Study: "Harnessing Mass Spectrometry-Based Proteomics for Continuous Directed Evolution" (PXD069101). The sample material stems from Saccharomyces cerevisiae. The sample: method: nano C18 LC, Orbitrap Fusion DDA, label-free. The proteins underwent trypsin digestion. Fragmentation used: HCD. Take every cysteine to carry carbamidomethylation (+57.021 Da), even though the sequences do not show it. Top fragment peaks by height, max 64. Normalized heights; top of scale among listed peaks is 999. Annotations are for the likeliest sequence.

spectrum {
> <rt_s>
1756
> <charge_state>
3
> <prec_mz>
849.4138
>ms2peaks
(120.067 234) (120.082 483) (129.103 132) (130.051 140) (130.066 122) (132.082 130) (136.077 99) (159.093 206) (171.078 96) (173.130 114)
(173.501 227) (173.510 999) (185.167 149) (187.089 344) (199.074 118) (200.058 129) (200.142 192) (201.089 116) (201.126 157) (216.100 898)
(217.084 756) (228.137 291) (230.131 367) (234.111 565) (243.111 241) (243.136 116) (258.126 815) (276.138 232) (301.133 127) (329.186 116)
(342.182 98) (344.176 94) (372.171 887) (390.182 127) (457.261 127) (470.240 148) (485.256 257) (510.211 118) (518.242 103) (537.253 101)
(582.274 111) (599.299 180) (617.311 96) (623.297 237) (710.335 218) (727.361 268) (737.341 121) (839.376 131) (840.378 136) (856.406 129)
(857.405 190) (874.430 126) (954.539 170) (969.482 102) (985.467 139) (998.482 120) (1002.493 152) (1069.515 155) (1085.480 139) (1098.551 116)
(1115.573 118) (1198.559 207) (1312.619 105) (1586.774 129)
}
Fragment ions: y1 120.067 | imm. F 120.082 | imm. W 159.093 | int NL-CO 200.142 | int EA 201.089 | y2-H2O 216.100 | y2-NH3 217.084 | int NL 228.137 | a2 230.131 | y2 234.111 | int NQ 243.111 | int IE 243.136 | b2 258.126 | int QF 276.138 | int WN 301.133 | y3-H2O 329.186 | int NLN 342.182 | a3 344.176 | b3 372.171 | int NQF 390.182 | a4 457.261 | int NLNQ 470.240 | b4 485.256 | int NQFQ 518.242 | b5-NH3 582.274 | b5 599.299 | b6-NH3 710.335 | b6 727.361 | y8-NH3 839.376 | y8-NH3+i 840.378 | y8 856.406 | b7-NH3 857.405 | b7 874.430 | y9 969.482 | b8-NH3 985.467 | b8 1002.493 | b9-NH3 1098.551 | b9 1115.573
Hits:
1. AWNLNQFQIEADFIGHNSNINT [0.99]
PTMs: none
Elemental formula: C113H164N32O36
Mass error: +8.2 ppm
Matched intensity: 68%
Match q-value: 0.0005
Protein match: Small ribosomal subunit protein RACK1 (ASC1, P38011)
Observed mass: 2545.220 Da